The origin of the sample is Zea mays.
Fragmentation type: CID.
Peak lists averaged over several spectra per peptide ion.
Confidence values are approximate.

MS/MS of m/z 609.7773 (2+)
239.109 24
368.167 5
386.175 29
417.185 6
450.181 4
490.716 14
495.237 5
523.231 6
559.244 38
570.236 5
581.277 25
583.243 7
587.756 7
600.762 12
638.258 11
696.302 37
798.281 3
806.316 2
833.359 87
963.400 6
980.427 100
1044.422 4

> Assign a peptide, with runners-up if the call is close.
THFHDC[Carbamidomethyl]FVR - firm, 99%

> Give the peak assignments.
y4 581.28 | y5 696.30 | y6 833.36 | y6(2+) 417.19 | y7 980.43 | y7(2+) 490.72 | y8(2+) 559.24 | b2 239.11 | b3 386.18 | b4 523.23 | b5 638.26 | b6 798.28 | b8 1044.42 | y7-NH3 963.40 | b3-H2O 368.17 | a4 495.24 | prec-H2O(2+) 600.76

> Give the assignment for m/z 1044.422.
The annotation at m/z 1044.422 is b8, which stands for the first 8 residues (THFHDCFV), charge 1+.

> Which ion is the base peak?
Assignment for m/z 980.427: y7, i.e. the last 7 residues (FHDCFVR), charge 1+.

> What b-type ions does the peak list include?
b2, b3, b4, b5, b6 and b8.

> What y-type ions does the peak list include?
y4, y5, y6, y7 and y8.